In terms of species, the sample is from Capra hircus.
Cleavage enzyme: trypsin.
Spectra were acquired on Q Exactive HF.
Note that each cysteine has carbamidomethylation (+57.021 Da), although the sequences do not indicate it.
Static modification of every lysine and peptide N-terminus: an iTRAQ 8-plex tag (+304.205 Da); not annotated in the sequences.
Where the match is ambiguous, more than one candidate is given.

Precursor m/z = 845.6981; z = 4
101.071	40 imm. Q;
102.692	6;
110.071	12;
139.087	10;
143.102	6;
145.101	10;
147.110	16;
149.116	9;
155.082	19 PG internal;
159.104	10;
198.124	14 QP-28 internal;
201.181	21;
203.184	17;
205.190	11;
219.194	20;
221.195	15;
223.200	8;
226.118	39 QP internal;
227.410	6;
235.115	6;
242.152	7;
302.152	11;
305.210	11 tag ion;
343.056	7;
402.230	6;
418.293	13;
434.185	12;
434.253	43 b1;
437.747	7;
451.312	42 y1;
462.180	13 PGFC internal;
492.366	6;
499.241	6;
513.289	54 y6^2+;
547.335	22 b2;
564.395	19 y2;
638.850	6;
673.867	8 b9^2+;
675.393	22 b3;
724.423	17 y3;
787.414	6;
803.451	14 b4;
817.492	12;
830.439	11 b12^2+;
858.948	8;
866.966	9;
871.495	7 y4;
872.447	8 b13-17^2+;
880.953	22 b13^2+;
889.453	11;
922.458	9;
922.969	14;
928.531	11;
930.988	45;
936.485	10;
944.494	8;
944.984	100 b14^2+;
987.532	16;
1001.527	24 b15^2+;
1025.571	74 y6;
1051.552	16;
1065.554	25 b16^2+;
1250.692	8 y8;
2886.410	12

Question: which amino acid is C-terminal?
Lysine (K)

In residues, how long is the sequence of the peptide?
Residues: 24.

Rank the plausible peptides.
ELQQAQTSRPESTQIQPQPGFCIK
Conf.: secure
Could also be: nothing close

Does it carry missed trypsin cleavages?
Missed sites: 0.